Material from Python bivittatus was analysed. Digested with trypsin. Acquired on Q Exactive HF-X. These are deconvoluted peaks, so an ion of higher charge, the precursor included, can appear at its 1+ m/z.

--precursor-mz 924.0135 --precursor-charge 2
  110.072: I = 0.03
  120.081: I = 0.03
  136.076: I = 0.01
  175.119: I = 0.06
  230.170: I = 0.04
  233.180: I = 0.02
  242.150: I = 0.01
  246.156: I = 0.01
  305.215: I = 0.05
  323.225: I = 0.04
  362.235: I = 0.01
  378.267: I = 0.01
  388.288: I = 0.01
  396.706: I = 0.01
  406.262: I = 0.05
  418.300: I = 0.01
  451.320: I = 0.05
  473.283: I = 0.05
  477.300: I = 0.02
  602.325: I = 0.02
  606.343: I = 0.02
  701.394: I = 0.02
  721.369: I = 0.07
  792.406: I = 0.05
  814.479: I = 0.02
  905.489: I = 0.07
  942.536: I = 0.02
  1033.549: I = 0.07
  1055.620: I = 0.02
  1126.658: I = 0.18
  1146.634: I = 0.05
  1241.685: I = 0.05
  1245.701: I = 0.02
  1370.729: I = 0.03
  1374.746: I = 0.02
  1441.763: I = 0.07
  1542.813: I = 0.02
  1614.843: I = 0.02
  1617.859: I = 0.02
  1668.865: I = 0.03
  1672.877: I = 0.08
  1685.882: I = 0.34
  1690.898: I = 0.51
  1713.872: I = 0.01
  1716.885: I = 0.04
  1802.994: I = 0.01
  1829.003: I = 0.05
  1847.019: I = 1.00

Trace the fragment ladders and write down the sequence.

The precursor appears at m/z 924.0135 with charge 2+; its neutral mass is 1846.012 Da.

y ladder, starting at 19.018 for water plus a proton, read from the C-terminus:
y1 175.119: +156.101 = R
y2 246.156: +71.037 = A
y4 473.283: +227.127 = maybe A + R, or L/I + N, or Q + V; order not shown
y5 602.325: +129.042 = E
y6 701.394: +99.069 = V
y7 814.479: +113.085 = L/I
y8 942.536: +128.057 = Q
y9 1055.620: +113.084 = L/I
y10 1126.658: +71.038 = A
y11 1241.685: +115.027 = D
y12 1370.729: +129.044 = E
y13 1441.763: +71.034 = A
Step from the final y ion to the whole peptide (MH+): 405.26 = T with the terminal +304.21

With a proton (1.007) as the starting point, the b ladder from the N-terminus reads:
b1 406.262: +405.255 = T with the terminal +304.21
b2 477.300: +71.038 = A
b3 606.343: +129.043 = E
b4 721.369: +115.026 = D
b5 792.406: +71.037 = A
b6 905.489: +113.083 = L/I
b7 1033.549: +128.060 = Q
b8 1146.634: +113.085 = L/I
b9 1245.701: +99.067 = V
b10 1374.746: +129.045 = E

Result: (+304.21)-TAEDALQLVE<gap 227.127>AR, incomplete where a mass is shown. L = Leu or Ile.

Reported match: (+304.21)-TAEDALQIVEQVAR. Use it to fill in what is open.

Gap 227.127 -> QV (227.127)
Total: 1846.012 Da calculated, 1846.012 Da from the precursor.

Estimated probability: 99%
Peak labels: 175.119 y1 | 246.156 y2 | 305.215 whole tag | 378.267 a1 | 406.262 b1 | 473.283 y4 | 477.300 b2 | 602.325 y5 | 606.343 b3 | 701.394 y6 | 721.369 b4 | 792.406 b5 | 814.479 y7 | 905.489 b6 | 942.536 y8 | 1033.549 b7 | 1055.620 y9 | 1126.658 y10 | 1146.634 b8 | 1241.685 y11 | 1245.701 b9 | 1370.729 y12 | 1374.746 b10 | 1441.763 y13 | 1847.019 prec